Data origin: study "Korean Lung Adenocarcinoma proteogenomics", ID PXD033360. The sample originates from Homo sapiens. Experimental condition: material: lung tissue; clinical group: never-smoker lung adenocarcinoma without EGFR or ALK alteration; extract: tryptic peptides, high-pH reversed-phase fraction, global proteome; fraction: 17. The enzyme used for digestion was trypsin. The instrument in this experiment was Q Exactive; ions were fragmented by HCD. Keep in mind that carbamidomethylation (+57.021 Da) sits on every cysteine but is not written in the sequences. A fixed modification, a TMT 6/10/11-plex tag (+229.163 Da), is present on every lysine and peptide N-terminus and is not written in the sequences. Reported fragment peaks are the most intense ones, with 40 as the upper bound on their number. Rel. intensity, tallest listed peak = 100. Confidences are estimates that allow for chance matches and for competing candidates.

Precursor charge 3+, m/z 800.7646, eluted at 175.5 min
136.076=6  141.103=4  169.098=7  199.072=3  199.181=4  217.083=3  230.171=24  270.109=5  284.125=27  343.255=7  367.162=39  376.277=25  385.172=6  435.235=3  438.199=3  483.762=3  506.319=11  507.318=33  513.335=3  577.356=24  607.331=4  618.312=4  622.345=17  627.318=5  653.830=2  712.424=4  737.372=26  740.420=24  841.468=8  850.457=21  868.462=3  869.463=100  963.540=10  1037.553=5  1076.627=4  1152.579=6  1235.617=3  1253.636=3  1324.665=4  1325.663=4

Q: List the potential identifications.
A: LYAYEPADTALLLDN[Deamidated]MK
Posterior probability: 99%

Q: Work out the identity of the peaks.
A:
b5	869.463
y2	507.318
int(PAD)	284.125
y4	737.372
y1	376.277
cleaved tag	230.171
b3	577.356
b4	740.420
y5	850.457
y3	622.345
b2	506.319
y6	963.540
a5	841.468
b1	343.255
int(PA)	169.098
int(PADT)	385.172
b8	1152.579
Y immonium	136.076
b7	1037.553
int(PA-CO)	141.103
a4	712.424
b10 M+1	1325.663
y7	1076.627
b10	1324.665
int(DT-H2O)	199.072
b9-H2O	1235.617
int(DT)	217.083
b9	1253.636